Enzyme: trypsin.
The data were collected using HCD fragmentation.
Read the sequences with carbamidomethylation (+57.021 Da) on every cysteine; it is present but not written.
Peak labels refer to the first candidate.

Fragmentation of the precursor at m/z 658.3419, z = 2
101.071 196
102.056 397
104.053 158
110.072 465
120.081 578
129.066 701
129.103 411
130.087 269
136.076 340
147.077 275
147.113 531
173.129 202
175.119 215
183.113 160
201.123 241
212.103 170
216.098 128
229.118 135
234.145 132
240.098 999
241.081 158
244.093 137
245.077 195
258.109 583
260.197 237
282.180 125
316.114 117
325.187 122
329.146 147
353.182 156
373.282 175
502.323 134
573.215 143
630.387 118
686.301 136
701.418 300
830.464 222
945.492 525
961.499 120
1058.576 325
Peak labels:
  240.098 b2-H2O
  258.109 b2
  147.113 y1
  945.492 y8
  129.103 y1-H2O
  102.056 a1
  1058.576 y9
  701.418 y6
  130.087 y1-NH3
  201.123 int ID-CO
  260.197 y2
  830.464 y7
  101.071 Q immonium
  245.077 int DE
  373.282 y3
  241.081 b2-NH3
  353.182 b3-H2O
  329.146 int EAQ
  686.301 b6
  229.118 int ID
  502.323 y4
  630.387 y5
  316.114 int DEA
ID: EQIDEAQELLK
Certainty: high, 99%
Other contenders: -
PTMs: none
Calculated mass: 1314.6667 Da
Precursor error: +1.9 ppm
Bond coverage: 9 of 10
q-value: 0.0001
Neutral mass: 1314.669 Da
Order not shown by the fragments: E1-Q2